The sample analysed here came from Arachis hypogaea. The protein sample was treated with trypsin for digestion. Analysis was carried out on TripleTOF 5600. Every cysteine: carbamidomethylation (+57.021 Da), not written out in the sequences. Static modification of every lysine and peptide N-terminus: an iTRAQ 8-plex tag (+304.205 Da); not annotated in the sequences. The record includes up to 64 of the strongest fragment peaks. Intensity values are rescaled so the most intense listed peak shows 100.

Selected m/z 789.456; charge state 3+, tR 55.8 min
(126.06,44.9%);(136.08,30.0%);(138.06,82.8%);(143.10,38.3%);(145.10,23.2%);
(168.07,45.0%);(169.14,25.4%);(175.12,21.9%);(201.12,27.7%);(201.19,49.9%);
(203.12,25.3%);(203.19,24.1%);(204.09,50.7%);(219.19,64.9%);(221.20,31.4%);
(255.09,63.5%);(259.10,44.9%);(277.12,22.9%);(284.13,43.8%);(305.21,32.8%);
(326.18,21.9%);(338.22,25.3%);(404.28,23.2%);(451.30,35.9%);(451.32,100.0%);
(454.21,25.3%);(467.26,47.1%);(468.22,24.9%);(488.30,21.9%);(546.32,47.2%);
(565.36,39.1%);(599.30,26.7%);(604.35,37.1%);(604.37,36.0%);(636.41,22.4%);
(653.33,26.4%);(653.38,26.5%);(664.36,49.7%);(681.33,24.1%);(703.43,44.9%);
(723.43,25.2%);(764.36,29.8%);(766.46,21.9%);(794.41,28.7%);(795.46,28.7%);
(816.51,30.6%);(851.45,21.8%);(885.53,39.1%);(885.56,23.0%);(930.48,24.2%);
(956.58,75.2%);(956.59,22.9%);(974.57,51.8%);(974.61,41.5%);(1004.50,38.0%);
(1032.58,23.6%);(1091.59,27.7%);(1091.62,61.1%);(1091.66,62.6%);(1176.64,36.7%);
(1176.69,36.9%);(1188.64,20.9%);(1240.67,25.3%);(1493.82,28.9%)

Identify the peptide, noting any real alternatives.
ALDVLSAMAVPVELSDK 0.99

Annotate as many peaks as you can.
305.21 -> intact tag, 451.32 -> y1, 546.32 -> y7++, 604.35 -> b3, 653.38 -> y3, 703.43 -> b4, 766.46 -> y4, 816.51 -> b5, 885.53 -> b6-H2O, 956.58 -> b7-H2O, 974.57 -> b7, 1091.62 -> y7

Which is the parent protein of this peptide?
T-complex protein 1 subunit delta (Ahy_B03g062418, A0A444ZUB2), residues 138 to 154 (not unique: other genes encoding it, 1).

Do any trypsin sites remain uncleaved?
Missed sites: 0.

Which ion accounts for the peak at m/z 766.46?
The annotation at m/z 766.46 is y4, which stands for the last 4 residues (LSDK), charge 1+.